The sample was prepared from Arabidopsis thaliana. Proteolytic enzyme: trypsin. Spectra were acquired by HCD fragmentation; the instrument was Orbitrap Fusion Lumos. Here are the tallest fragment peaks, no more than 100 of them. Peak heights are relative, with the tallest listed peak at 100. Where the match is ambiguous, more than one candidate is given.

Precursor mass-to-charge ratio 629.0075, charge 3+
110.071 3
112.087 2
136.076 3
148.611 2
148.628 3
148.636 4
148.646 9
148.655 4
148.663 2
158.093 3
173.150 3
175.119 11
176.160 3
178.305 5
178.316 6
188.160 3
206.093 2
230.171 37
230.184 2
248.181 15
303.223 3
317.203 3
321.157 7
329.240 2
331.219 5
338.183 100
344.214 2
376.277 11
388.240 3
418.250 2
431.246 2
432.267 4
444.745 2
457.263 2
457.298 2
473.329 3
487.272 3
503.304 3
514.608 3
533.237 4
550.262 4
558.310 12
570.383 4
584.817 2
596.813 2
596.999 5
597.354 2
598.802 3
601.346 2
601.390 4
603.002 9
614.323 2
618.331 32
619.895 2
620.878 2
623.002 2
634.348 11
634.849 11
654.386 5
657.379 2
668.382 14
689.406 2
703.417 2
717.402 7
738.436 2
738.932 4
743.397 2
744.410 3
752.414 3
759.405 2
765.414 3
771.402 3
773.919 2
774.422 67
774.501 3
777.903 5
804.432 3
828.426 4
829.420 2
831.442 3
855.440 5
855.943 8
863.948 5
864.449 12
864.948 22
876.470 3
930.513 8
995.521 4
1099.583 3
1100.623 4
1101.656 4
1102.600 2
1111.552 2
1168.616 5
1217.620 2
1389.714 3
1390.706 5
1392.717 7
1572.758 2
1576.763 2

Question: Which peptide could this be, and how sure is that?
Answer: [+229.1629]-TTADVSSSK[+229.1629]PDYR
Confidence in the match: confident

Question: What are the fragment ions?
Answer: 338.183 y2, 774.422 b11++, 230.171 intact tag, 618.331 b4, 668.382 b9++, 634.849 y9++ iso1, 634.348 y9++, 175.119 y1, 321.157 y2-NH3, 717.402 b5, 331.219 b1, 1168.616 y8, 777.903 y12++, 432.267 b2, 533.237 y4-NH3, 550.262 y4, 765.414 b11-H2O++, 804.432 b6, 503.304 b3, 303.223 a1, 136.076 immonium Y, 158.093 y1-NH3, 689.406 a5, 623.002 parent-H2O+++, 657.379 SK[+229.1629]PD internal, 112.087 immonium R-NH3, 584.817 y8++

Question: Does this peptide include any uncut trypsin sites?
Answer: It has none.